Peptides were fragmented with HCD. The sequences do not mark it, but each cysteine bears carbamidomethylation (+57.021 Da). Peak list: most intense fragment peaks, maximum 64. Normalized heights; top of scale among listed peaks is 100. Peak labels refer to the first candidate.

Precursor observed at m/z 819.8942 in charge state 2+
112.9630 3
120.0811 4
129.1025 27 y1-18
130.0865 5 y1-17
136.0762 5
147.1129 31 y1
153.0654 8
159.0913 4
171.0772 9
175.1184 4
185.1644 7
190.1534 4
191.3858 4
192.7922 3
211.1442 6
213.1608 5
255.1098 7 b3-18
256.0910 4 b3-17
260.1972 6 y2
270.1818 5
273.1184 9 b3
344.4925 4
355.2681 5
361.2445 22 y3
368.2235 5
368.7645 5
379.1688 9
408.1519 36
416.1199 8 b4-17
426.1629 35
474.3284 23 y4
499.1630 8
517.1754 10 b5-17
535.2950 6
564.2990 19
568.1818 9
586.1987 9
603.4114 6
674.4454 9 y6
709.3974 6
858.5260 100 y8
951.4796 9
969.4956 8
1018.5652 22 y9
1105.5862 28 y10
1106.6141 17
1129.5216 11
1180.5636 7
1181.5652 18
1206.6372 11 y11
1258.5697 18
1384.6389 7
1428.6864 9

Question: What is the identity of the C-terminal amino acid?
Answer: The residue is lysine (K).

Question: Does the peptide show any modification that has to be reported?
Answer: None to report.

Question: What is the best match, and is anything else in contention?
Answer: QGSCTSCPSSIITLK
Match probability: 99%

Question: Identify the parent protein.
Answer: NFU1 iron-sulfur cluster scaffold homolog, mitochondrial (NFU1, Q9UMS0), residues 207 to 221.

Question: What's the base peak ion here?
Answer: Ion: y8. m/z: 858.5260. Corresponds to the last 8 residues (PSSIITLK), charge 1+.

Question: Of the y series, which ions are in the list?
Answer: y1, y2, y3, y4, y6, y8, y9, y10 and y11.